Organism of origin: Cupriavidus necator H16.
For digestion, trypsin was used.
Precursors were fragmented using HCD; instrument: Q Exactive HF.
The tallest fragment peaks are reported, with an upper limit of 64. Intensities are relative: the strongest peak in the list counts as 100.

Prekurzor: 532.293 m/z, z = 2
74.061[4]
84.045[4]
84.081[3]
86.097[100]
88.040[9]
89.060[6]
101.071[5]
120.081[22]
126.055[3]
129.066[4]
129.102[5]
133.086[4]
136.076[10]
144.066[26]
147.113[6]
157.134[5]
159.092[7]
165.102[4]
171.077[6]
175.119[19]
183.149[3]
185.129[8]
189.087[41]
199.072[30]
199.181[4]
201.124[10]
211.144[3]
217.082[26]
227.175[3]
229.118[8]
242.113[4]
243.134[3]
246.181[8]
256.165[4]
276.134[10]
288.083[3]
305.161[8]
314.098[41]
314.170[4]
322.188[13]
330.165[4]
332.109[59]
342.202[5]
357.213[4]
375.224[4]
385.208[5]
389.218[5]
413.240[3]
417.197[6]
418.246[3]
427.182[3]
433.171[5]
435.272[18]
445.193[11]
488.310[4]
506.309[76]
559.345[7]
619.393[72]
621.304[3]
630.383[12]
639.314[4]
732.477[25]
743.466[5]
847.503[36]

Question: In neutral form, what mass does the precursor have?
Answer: 1062.571 Da; that is (m/z − 1.00728) times 2.

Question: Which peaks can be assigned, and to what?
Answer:
m/z 175.119: y1
m/z 322.188: y2
m/z 435.272: y3
m/z 506.309: y4
m/z 619.393: y5
m/z 732.477: y6
m/z 847.503: y7
m/z 217.082: b2
m/z 332.109: b3
m/z 445.193: b4
m/z 305.161: y2-NH3
m/z 418.246: y3-NH3
m/z 199.072: b2-H2O
m/z 314.098: b3-H2O
m/z 427.182: b4-H2O
m/z 88.040: a1
m/z 189.087: a2
m/z 417.197: a4
m/z 157.134: internal-LA-CO
m/z 185.129: internal-LA
m/z 199.181: internal-LL-CO
m/z 201.124: internal-DL-CO
m/z 227.175: internal-LL
m/z 229.118: internal-DL
m/z 330.165: internal-TDL
m/z 342.202: internal-DLL
m/z 413.240: internal-DLLA
m/z 74.061: Imm-T
m/z 86.097: Imm-L/I
m/z 120.081: Imm-F

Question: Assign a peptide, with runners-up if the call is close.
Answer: DTDLLALFR - 0.99

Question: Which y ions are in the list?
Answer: y1, y2, y3, y4, y5, y6 and y7.

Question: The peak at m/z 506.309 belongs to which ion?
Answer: That peak, m/z 506.309, is y4: the last 4 residues (ALFR), charge 1+.

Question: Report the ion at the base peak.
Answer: The peak at m/z 86.097 belongs to Imm-L/I, i.e. the immonium ion of leucine or isoleucine.

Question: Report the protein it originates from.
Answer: Ribulose bisphosphate carboxylase large chain, chromosomal (cbbL1, Q0K1E0), residues 36 to 44 (other genes whose proteins hold it: 1).